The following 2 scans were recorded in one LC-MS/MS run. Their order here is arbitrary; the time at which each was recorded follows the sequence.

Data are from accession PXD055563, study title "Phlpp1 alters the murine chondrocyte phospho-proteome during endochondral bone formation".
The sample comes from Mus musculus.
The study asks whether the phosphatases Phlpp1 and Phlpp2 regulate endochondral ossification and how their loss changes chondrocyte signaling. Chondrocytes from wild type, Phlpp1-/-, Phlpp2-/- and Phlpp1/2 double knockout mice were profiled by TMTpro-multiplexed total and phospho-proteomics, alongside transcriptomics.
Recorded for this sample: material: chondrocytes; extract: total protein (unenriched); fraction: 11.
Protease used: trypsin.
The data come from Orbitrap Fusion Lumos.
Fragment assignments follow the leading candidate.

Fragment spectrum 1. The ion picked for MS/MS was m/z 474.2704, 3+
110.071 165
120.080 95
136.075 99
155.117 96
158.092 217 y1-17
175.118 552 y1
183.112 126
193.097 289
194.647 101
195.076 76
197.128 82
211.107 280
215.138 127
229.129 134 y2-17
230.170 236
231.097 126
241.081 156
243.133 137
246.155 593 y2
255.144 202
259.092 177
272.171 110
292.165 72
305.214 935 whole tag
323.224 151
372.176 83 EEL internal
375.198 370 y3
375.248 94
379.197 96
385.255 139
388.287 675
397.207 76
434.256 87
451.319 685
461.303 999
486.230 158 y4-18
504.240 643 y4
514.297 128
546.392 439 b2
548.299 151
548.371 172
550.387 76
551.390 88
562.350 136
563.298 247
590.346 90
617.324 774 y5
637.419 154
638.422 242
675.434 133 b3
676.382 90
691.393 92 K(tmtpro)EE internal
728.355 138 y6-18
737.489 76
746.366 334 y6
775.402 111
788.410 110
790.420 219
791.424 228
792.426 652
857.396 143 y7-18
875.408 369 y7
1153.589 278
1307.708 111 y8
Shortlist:
- LK(tmtpro)EELEEAR 0.99
Recorded at 41.5 min

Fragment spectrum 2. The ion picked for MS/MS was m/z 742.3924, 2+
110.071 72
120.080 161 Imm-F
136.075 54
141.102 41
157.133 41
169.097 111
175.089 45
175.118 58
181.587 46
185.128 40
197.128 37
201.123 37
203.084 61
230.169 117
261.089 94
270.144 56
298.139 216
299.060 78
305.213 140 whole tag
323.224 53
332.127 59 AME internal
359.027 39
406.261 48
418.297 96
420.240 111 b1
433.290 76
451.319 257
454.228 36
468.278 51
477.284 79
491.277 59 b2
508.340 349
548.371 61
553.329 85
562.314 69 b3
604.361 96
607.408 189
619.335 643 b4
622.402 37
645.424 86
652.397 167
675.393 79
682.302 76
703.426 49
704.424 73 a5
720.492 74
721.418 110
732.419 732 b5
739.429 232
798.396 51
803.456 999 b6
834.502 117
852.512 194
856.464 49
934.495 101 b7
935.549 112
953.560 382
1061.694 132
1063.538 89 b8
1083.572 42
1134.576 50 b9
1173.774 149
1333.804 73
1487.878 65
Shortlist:
- (tmtpro)-DAAGIAMEAIAF 0.99
Recorded at 119.0 min